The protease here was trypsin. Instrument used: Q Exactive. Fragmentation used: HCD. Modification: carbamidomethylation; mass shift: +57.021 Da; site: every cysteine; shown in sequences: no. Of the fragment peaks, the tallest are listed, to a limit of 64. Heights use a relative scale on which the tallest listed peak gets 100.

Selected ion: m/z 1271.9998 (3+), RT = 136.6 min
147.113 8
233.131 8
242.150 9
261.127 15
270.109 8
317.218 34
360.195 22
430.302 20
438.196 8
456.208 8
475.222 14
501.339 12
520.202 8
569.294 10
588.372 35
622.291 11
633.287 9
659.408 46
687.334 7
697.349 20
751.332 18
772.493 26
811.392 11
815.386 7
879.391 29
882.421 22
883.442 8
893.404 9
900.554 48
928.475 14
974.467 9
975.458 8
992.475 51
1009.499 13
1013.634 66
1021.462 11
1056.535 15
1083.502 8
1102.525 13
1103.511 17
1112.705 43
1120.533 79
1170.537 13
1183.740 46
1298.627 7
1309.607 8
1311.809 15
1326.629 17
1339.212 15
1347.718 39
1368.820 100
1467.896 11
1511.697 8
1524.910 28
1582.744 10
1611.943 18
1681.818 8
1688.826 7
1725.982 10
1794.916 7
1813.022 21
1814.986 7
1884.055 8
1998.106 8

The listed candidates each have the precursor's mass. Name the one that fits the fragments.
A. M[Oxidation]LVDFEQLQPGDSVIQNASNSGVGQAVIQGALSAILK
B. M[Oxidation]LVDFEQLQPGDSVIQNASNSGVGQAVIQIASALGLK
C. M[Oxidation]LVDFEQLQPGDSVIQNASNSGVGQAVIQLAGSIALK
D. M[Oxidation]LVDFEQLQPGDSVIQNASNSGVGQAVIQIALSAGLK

B
Matched b and y ions: 25 for A, 30 for B, 27 for C and 28 for D.

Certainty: almost certain, 99%
Peak identities:
147.11 → y1
233.13 → a2
242.15 → int. QL
261.13 → b2
270.11 → int. PGD
317.22 → y3
360.20 → b3
430.30 → y4
456.21 → int. PGDSV
475.22 → b4
501.34 → y5
520.20 → int. DFEQ
569.29 → int. PGDSVI
588.37 → y6
622.29 → b5
659.41 → y7
687.33 → b6-CH4SO
751.33 → b6
772.49 → y8
879.39 → b7
900.55 → y9
928.48 → b8-CH4SO
974.47 → b8-H2O
975.46 → b8-NH3
992.48 → b8
1013.63 → y10
1056.54 → b9-CH4SO
1102.53 → b9-H2O
1103.51 → b9-NH3
1112.71 → y11
1120.53 → b9
1183.74 → y12
1311.81 → y13
1339.21 → y28-NH3 2+
1347.72 → y28 2+
1368.82 → y14
1467.90 → y15
1524.91 → y16
1611.94 → y17
1688.83 → b15
1725.98 → y18
1813.02 → y19
1884.06 → y20
1998.11 → y21